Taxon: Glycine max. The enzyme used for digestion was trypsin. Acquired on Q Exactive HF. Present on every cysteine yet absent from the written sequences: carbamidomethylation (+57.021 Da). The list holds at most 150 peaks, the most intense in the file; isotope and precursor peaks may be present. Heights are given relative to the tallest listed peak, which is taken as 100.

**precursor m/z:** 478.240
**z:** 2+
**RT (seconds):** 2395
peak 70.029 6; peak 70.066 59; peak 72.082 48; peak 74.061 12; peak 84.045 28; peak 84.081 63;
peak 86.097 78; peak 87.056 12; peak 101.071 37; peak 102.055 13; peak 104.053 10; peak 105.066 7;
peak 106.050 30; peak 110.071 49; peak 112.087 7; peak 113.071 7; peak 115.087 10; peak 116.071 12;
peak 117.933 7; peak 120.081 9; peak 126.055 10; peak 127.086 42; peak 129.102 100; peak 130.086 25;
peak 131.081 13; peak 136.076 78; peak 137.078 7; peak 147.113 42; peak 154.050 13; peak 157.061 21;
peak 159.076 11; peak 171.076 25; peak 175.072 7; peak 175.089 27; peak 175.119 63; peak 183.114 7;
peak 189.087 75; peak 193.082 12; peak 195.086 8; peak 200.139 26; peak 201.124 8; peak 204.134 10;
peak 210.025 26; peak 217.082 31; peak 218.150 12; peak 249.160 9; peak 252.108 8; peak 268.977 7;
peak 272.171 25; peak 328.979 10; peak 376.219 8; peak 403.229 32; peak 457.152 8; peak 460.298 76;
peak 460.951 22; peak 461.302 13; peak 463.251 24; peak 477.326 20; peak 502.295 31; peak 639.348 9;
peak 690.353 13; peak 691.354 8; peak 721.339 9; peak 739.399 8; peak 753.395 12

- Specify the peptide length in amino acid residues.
  It has 8 residues.

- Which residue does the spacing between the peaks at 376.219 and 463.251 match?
  It works out to 87.032, which fits serine (S) (residue mass 87.032).

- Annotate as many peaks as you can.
  147.113 = y1+ +K; 376.219 = y3+ +TQ; 463.251 = y4+ +S; 739.399 = y6+ +YI; 217.082 = b2+ +SE; 129.102 = y1-H2O+; 130.086 = y1-NH3+; 189.087 = a2+; 74.061 = imm(T); 84.045 = imm(E-H2O); 84.081 = imm(K-NH3); 86.097 = imm(L/I); 101.071 = imm(Q); 102.055 = imm(E); 136.076 = imm(Y); 137.078 = imm(Y) isotope

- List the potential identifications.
  SEYISTQK
Reliability: strong, 95%

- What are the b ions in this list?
  b2.

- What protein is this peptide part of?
  C2H2-type domain-containing protein (LOC100788714, K7L882), residues 217 to 224; the same sequence is also encoded elsewhere (other genes: 2).

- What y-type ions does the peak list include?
  y1, y3, y4 and y6.

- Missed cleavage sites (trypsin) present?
  There are none.